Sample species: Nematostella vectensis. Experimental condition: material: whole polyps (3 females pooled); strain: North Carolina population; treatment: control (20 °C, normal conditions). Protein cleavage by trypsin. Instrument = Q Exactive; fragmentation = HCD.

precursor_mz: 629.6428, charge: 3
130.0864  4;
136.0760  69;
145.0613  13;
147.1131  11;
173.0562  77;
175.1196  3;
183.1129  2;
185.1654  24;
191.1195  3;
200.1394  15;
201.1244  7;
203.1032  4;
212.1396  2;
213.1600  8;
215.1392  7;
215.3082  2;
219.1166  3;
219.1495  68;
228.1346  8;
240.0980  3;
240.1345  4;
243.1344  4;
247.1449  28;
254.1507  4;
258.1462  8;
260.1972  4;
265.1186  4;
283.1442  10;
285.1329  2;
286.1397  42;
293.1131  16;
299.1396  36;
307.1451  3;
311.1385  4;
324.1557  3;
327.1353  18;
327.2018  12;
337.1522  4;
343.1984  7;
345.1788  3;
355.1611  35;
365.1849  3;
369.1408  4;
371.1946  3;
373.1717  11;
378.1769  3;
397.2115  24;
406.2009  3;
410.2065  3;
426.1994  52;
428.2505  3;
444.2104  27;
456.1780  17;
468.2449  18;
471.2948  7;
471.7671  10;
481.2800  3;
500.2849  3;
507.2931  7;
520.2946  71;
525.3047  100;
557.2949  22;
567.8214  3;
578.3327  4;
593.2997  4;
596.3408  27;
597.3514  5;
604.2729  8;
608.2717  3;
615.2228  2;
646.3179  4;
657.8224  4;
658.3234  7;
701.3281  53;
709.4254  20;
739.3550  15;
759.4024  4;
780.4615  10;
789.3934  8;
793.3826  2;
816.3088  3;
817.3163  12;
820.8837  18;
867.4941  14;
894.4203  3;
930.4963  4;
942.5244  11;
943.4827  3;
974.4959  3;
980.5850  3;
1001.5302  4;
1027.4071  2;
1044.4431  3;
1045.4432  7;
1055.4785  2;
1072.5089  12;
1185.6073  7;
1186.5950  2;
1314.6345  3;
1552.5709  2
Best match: VFYYEIENKPPEAC(cam)K
Confidence in the match: 99%
Formula: C87H127N19O26S
Matched intensity: 27%
Taxon: Nematostella vectensis
Order not shown by the fragments: E7-K9, P11-E12
Labelled peaks:
ion	m/z
y1-NH3	130.0864
immonium Y	136.0760
y1	147.1131
a2	219.1495
b2	247.1449
y2	307.1451
internal-PPE	324.1557
y3	378.1769
internal-YEI	406.2009
b3	410.2065
internal-YYE	456.1780
y10^2	593.2997
y5	604.2729
y11^2	657.8224
y6	701.3281
y12^2	739.3550
y13^2	820.8837
y14^2	894.4203
y9-NH3	1055.4785
y9	1072.5089
y10	1185.6073
b9	1186.5950
y11	1314.6345